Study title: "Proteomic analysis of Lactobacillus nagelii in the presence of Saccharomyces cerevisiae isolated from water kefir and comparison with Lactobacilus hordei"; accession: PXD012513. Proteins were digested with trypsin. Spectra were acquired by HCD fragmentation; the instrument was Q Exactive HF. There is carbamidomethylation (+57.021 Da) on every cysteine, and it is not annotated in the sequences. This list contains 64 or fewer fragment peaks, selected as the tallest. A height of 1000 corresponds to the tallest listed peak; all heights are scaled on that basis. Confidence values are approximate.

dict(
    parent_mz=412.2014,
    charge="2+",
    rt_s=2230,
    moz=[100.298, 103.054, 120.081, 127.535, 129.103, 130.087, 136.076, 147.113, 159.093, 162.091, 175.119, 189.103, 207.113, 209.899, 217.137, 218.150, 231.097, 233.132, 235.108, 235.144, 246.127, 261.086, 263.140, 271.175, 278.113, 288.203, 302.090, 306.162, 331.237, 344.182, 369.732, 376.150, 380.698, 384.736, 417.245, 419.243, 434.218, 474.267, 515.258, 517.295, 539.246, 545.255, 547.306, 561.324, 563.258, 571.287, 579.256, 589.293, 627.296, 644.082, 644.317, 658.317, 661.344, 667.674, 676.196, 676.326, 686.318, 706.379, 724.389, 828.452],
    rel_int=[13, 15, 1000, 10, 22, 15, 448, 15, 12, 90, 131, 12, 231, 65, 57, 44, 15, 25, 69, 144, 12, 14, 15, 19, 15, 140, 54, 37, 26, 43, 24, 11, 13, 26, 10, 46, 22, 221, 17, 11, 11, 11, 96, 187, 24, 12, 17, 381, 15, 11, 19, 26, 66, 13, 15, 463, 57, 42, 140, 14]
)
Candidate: FSDGEIR (confident)
Calculated monoisotopic mass: 822.3872 Da; Error: +1.3 ppm; Matched intensity: 56%; Backbone bonds with an ion: 6 of 6; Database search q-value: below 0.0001; Precursor neutral mass: 822.388 Da
Fragment ions: 120.081 -> immonium F | 175.119 -> y(1) | 207.113 -> a(2) | 235.108 -> b(2) | 271.175 -> y(2)-NH3 | 288.203 -> y(2) | 417.245 -> y(3) | 474.267 -> y(4) | 571.287 -> y(5)-H2O | 589.293 -> y(5) | 658.317 -> y(6)-H2O | 676.326 -> y(6)